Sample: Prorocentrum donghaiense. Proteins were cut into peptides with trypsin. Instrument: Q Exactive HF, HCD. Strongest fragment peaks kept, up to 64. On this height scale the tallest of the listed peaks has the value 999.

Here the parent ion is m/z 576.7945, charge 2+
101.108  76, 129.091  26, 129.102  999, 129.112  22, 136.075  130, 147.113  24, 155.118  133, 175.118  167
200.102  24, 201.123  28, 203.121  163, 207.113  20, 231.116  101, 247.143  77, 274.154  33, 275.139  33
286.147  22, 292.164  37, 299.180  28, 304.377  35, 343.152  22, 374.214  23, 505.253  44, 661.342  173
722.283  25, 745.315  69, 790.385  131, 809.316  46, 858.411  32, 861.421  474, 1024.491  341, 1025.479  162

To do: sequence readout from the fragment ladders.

The precursor sits at m/z 576.7945 with charge 2+, so the neutral mass is 1151.574 Da.

y series | from C-terminus | start H2O + H+ (19.018):
y1 175.118: +156.100 = R
y3 374.214: +199.096 = perhaps A + Q (order unknown)
y4 505.253: +131.039 = M
y? 661.342: +156.089 = perhaps R, or G + V (order unknown)
y? 790.385: +129.043 = E
y? 861.421: +71.036 = A
y? 1024.491: +163.070 = Y
From the last y ion to the intact peptide (MH+): 128.09 = K

Result: KYAE<gap 156.089>M<gap 199.096>R, incomplete where a mass is shown.

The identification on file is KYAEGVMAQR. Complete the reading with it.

156.089: GV, 156.090 by calculation
199.096: AQ, 199.096 by calculation
Total: 1151.576 Da calculated, 1151.574 Da from the precursor.

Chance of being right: 99%
Fragment annotation: y8 (861.42), y9 (1024.49), y6 (661.34), y1 (175.12), int(VM-CO) (203.12), y7 (790.39), imm Y (136.08), int(VM) (231.12), a1 (101.11), y4 (505.25), b2 (292.16), b2-H2O (274.15), b5^2+ (275.14), int(AQ) (200.10), y3 (374.21), y2-NH3 (286.15), imm R (129.11)